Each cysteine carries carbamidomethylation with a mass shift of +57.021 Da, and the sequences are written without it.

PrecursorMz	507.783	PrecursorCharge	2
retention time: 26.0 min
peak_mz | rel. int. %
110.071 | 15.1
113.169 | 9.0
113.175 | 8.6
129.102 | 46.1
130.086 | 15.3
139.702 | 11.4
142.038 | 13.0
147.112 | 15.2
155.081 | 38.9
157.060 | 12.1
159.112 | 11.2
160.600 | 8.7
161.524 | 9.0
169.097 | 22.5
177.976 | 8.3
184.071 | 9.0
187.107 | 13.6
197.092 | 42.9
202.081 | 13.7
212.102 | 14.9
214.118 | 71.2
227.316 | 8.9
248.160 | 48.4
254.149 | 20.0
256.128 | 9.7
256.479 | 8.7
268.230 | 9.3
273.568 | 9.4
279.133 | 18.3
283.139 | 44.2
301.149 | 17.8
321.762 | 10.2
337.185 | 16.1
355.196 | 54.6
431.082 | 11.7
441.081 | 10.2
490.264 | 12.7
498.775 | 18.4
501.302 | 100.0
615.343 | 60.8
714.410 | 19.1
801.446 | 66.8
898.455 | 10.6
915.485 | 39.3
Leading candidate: VNSVNPGVTK
Est. probability: 0.99
Elemental formula: C43H75N13O15
Theoretical neutral mass: 1013.5506 Da
Matched intensity: 79%
Bonds covered: 7 of 9
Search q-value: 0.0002
Protein match: Bm5221 (Bm5221, A0A0H5S023)
Protein positions: 197-206
Species: Brugia malayi
Order not fixed by the main ion series: P6-V8
Explained peaks: 147.112: y(1), 248.160: y(2), 501.302: y(5), 615.343: y(6), 714.410: y(7), 801.446: y(8), 915.485: y(9), 214.118: b(2), 301.149: b(3), 129.102: y(1)-H2O, 130.086: y(1)-NH3, 898.455: y(9)-NH3, 197.092: b(2)-NH3, 283.139: b(3)-H2O, 498.775: precursor-H2O(2+), 155.081: internal PG, 159.112: internal SV-CO, 169.097: internal SV-H2O, 184.071: internal NS-H2O, 187.107: internal SV, 202.081: internal NS, 212.102: internal NP, 254.149: internal PGV, 355.196: internal PGVT

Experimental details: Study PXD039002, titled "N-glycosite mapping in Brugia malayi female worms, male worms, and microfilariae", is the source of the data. The sample analysed here came from Brugia malayi. Recorded for this sample: material: whole worms; time: adult female; treatment: PNGase F deglycosylation in 18O water; extract: total tryptic peptides (no enrichment). The protein sample was treated with trypsin for digestion. Instrument: Q Exactive; fragmentation: HCD.